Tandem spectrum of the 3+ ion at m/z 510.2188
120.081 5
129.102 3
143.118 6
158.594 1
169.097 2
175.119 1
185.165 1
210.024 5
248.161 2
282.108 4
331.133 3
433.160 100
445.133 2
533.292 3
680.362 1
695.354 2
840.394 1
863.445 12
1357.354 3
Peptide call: M[Oxidation]HC[Carbamidomethyl]PFC[Carbamidomethyl]FAVDTK - high, 90%
Formula: C66H97N17O19S3
Monoisotopic mass: 1527.6309 Da
Mass error: +2.4 ppm
Backbone bonds with an ion: 5 of 11
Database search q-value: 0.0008
Order not shown by the fragments: M1-C3, P4-F5, A8-D10, T11-K12
Assigned peaks:
248.16	y2
533.29	y5
680.36	y6
840.39	y7
445.13	b3
129.10	y1-18
120.08	imm. F

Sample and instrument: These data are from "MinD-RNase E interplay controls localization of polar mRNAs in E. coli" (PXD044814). Source organism: Escherichia coli. The study asks which proteins localize E. coli mRNAs to the cell poles. Polar transcripts tagged with MS2 binding sites, or an untagged binding-site control, were expressed in a minicell-producing strain. Proteins bound to MS2-GFP were pulled down from purified minicells with anti-GFP and identified by LC-MS/MS. Minicells purified and lysed; anti-GFP pull-down of MS2-GFP-bound mRNA-protein complexes; on-bead trypsin digestion, C18 stage tips; nano-UPLC (Easy-nLC1000) 240-min gradient on Q Exactive Plus, HCD; MaxQuant/Perseus analysis. Sample details: strain: chi1488 (minicell-producing); material: minicells (cell poles); extract: anti-GFP pull-down of MS2-GFP-bound RNA, on-bead tryptic digest. Digestion: trypsin. What were the spectra measured on? Q Exactive Plus. Peaks come from MaxQuant's processed lists, in which most multiply charged fragments are given as 1+.